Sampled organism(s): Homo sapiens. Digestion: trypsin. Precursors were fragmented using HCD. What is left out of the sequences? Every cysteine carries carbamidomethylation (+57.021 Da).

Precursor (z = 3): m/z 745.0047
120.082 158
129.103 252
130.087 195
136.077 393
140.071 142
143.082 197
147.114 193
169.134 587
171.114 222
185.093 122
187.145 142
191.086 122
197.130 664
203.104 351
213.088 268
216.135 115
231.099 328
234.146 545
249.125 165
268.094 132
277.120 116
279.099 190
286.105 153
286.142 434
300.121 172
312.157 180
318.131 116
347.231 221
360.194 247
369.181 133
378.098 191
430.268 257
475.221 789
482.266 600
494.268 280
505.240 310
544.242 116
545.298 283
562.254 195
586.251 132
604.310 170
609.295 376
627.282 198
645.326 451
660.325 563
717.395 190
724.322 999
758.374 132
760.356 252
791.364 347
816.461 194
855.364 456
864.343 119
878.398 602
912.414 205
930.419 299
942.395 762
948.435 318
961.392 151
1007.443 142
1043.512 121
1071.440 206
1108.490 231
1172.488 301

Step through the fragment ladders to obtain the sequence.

Precursor m/z 745.0047, charge 3+, neutral mass 2231.992 Da.

Start at 19.018 (water plus a proton) and follow the y series from the C-terminus:
y1 147.114: +128.096 = K
y2 234.146: +87.032 = S
y3 347.231: +113.085 = L/I
y4 494.268: +147.037 = M(+15.99)
y5 609.295: +115.027 = D
y6 724.322: +115.027 = D
y7 855.364: +131.042 = M
y8 942.395: +87.031 = S
y9 1071.440: +129.045 = E
y10 1172.488: +101.048 = T
From the last y ion up to MH+: 1060.51 = a gap that this step does not resolve

From a start of one proton (1.007), the b ions read from the N-terminal end:
b2 171.114: +170.107 = possibly A + V, or G + L/I (order not shown)
b3 286.142: +115.028 = D
b5 482.266: +196.124 = possibly P + V (order not shown)
b6 645.326: +163.060 = Y
b7 760.356: +115.030 = D
b9 948.435: +188.079 = possibly G + M, or S + T (order not shown)

b 948.435 plus y 1172.488 differs from the neutral mass plus two protons by 113.08 = L/I

From these steps alone: (170.107 Da)D(196.124 Da)YD(188.079 Da)LTESMDDM[Oxidation]LSK. Mass does not tell L from I, so L stands for either.

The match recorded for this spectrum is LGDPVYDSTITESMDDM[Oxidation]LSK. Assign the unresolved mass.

170.107 Da is LG, whose residues add up to 170.106.
196.124 Da is PV, whose residues add up to 196.121.
188.079 Da is ST, whose residues add up to 188.080.
The peptide's calculated mass is 2231.981 Da.

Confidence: 99%
Matched peaks: 129.103 y1-H2O | 130.087 y1-NH3 | 136.077 imm. Y | 147.114 y1 | 169.134 int(PV-CO) | 171.114 b2 | 185.093 int(DP-CO) | 197.130 int(PV) | 203.104 int(TE-CO) | 213.088 int(DP) | 216.135 y2-H2O | 231.099 int(TE) | 234.146 y2 | 279.099 int(YD) | 286.142 b3 | 300.121 int(TES-H2O) | 312.157 int(DPV) | 318.131 int(TES) | 347.231 y3 | 360.194 int(PVY) | 369.181 int(GDPV) | 378.098 int(DDM[Oxidation]) | 430.268 y4-CH4SO | 475.221 int(DPVY) | 482.266 b5 | 494.268 y4 | 545.298 y5-CH4SO | 562.254 int(PVYDS) | 609.295 y5 | 645.326 b6 | 660.325 y6-CH4SO | 724.322 y6 | 760.356 b7 | 791.364 y7-CH4SO | 855.364 y7 | 878.398 y8-CH4SO | 930.419 b9-H2O | 942.395 y8 | 948.435 b9 | 1007.443 y9-CH4SO | 1043.512 b10-H2O | 1071.440 y9 | 1108.490 y10-CH4SO | 1172.488 y10